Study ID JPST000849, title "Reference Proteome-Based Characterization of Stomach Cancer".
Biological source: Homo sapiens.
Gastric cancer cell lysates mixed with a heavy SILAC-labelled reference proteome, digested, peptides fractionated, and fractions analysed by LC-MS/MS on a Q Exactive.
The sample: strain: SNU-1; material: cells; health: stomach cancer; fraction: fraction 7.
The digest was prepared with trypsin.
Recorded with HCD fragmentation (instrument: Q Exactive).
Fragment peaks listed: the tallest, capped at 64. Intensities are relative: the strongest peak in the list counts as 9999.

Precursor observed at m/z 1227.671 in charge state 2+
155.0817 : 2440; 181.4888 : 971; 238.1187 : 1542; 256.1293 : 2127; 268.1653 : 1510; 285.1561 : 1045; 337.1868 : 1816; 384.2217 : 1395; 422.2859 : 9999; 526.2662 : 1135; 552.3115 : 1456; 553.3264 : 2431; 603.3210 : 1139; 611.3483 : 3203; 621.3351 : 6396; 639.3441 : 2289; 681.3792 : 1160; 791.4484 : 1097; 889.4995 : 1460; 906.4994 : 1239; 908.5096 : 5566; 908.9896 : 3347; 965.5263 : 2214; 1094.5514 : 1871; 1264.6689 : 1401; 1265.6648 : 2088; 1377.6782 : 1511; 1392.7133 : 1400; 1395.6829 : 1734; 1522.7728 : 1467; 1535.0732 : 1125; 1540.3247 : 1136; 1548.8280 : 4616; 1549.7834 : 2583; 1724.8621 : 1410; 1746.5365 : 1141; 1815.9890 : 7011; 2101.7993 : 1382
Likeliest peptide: GPTVGGGLPGIGVQGLEGNLQMPGIK[+8.0142]
Match probability: 90%
PTMs: a heavy SILAC label on K26; Molecular formula: C101[13C]6H180N28[15N]2O33S; Calculated mass: 2453.3192 Da; Backbone bonds with an ion: 12 of 25; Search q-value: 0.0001; Protein's organism: Homo sapiens; Measured neutral mass: 2453.327 Da
Fragment ions: b2 (155.08), b3-H2O (238.12), b3 (256.13), GLP internal (268.17), GVQ internal (285.16), b4-H2O (337.19), y4 (422.29), b7 (526.27), PGIGVQ internal (552.31), y5 (553.33), a8 (611.35), b8-H2O (621.34), b8 (639.34), y6 (681.38), b11 (906.50), y8 (908.51), y9 (965.53), y12 (1264.67), y12 isotope (1265.66), y13 (1392.71), y15 (1548.83), y18 (1815.99)